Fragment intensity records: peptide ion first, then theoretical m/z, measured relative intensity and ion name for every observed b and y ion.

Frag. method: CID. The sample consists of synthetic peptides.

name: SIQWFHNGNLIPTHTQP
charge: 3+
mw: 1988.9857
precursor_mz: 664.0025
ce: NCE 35
ms2:
  201.123: 1  # b2+
  241.622: 1  # y4++
  244.129: 1  # y2+
  292.145: 1  # y5++
  329.182: 2  # b3+
  340.672: 10  # y6++
  345.177: 7  # y3+
  397.214: 5  # y7++
  400.198: 1  # b6++
  457.219: 1  # b7++
  482.236: 1  # y4+
  515.261: 4  # b4+
  539.288: 2  # y10++
  583.283: 7  # y5+
  596.309: 6  # y11++
  599.294: 54  # b10++
  655.836: 45  # b11++
  680.336: 100  # y6+
  704.362: 1  # b12++
  793.420: 13  # y7+
  799.389: 2  # b6+
  823.415: 5  # b14++
  831.413: 12  # y14++
  873.939: 3  # b15++
  895.442: 12  # y15++
  906.504: 3  # y8+
  913.432: 1  # b7+
  937.968: 83  # b16++
  970.453: 2  # b8+
  1020.547: 1  # y9+
  1077.569: 1  # y10+
  1084.496: 5  # b9+
  1197.580: 8  # b10+
  1310.664: 2  # b11+

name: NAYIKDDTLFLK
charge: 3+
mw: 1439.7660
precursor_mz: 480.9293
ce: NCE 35
ms2:
  147.113: 1  # y1+
  186.087: 8  # b2+
  204.136: 1  # y3++
  260.197: 1  # y2+
  260.678: 1  # y4++
  295.668: 1  # b5++
  311.202: 1  # y5++
  349.151: 5  # b3+
  353.182: 1  # b6++
  407.265: 6  # y3+
  426.229: 2  # y7++
  461.219: 3  # b8++
  462.235: 1  # b4+
  490.277: 2  # y8++
  520.349: 3  # y4+
  546.819: 13  # y9++
  590.330: 1  # b5+
  591.295: 1  # b10++
  621.397: 1  # y5+
  628.350: 100  # y10++
  663.869: 10  # y11++
  705.357: 1  # b6+
  736.424: 1  # y6+
  820.384: 1  # b7+
  851.451: 1  # y7+
  921.431: 1  # b8+
  979.546: 1  # y8+

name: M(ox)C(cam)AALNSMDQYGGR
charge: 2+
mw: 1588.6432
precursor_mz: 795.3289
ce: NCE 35
ms2:
  232.140: 1  # y2+
  289.162: 17  # y3+
  308.073: 22  # b2+
  379.110: 25  # b3+
  450.148: 27  # b4+
  452.225: 23  # y4+
  457.195: 4  # y8++
  514.217: 8  # y9++
  563.232: 22  # b5+
  570.759: 4  # y10++
  580.284: 27  # y5+
  606.277: 5  # y11++
  641.796: 8  # y12++
  677.275: 25  # b6+
  695.311: 59  # y6+
  721.811: 5  # y13++
  764.307: 27  # b7+
  826.351: 19  # y7+
  895.347: 8  # b8+
  913.383: 50  # y8+
  1010.374: 35  # b9+
  1027.426: 100  # y9+
  1138.433: 9  # b10+
  1140.510: 54  # y10+
  1211.547: 35  # y11+
  1282.584: 20  # y12+
  1301.496: 9  # b11+
  1415.539: 8  # b13+

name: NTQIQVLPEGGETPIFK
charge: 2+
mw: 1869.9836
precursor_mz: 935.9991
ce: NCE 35
ms2:
  294.181: 1  # y2+
  344.156: 3  # b3+
  407.265: 1  # y3+
  424.729: 1  # y8++
  457.241: 5  # b4+
  489.251: 1  # y9++
  504.318: 7  # y4+
  585.299: 2  # b5+
  594.319: 1  # y11++
  605.366: 3  # y5+
  643.853: 1  # y12++
  684.367: 14  # b6+
  734.408: 1  # y6+
  764.424: 2  # y14++
  791.430: 1  # y7+
  797.452: 21  # b7+
  848.451: 5  # y8+
  878.978: 1  # y16++
  894.504: 1  # b8+
  977.494: 1  # y9+
  1023.547: 2  # b9+
  1074.547: 100  # y10+
  1080.568: 1  # b10+
  1137.590: 1  # b11+
  1187.631: 42  # y11+
  1266.632: 2  # b12+
  1286.699: 12  # y12+
  1367.680: 6  # b13+
  1414.758: 12  # y13+
  1464.733: 1  # b14+
  1527.842: 4  # y14+
  1577.817: 2  # b15+
  1655.900: 1  # y15+
  1724.885: 2  # b16+

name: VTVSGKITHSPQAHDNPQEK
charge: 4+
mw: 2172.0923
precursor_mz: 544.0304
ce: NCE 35
ms2:
  201.123: 14  # b2+
  276.155: 2  # y2+
  300.192: 1  # b3+
  308.158: 1  # y5++
  308.515: 1  # b9+++
  313.482: 1  # y8+++
  343.216: 1  # b7++
  356.169: 5  # y9+++
  365.672: 1  # y6++
  387.224: 2  # b4+
  388.520: 2  # y10+++
  393.740: 1  # b8++
  404.214: 1  # y3+
  417.530: 1  # y11+++
  434.201: 3  # y7++
  436.242: 1  # b13+++
  444.245: 2  # b5+
  462.269: 7  # b9++
  463.216: 8  # y12+++
  469.720: 2  # y8++
  481.928: 5  # b14+++
  496.899: 4  # y13+++
  501.267: 6  # y4+
  505.785: 7  # b10++
  533.749: 2  # y9++
  554.311: 1  # b11++
  558.285: 2  # b16+++
  572.340: 1  # b6+
  577.292: 2  # y15+++
  582.276: 23  # y10++
  590.636: 4  # b17+++
  596.299: 25  # y16+++
  615.310: 5  # y5+
  618.341: 1  # b12++
  625.310: 37  # y17+++
  625.792: 100  # y11++
  633.322: 7  # b18+++
  653.859: 6  # b13++
  658.333: 89  # y18+++
  676.336: 5  # b19+++
  685.424: 5  # b7+
  692.015: 91  # y19+++
  694.321: 8  # y12++
  722.389: 2  # b14++
  730.337: 5  # y6+
  744.845: 5  # y13++
  779.902: 1  # b15++
  786.472: 2  # b8+
  801.387: 3  # y14++
  836.924: 1  # b16++
  865.434: 1  # y15++
  867.396: 1  # y7+
  885.450: 1  # b17++
  893.945: 1  # y16++
  923.531: 1  # b9+
  937.461: 1  # y17++
  938.433: 1  # y8+
  949.479: 1  # b18++
  1010.563: 1  # b10+
  1014.001: 1  # b19++
  1037.519: 1  # y19++
  1066.491: 1  # y9+
  1107.616: 1  # b11+
  1163.544: 1  # y10+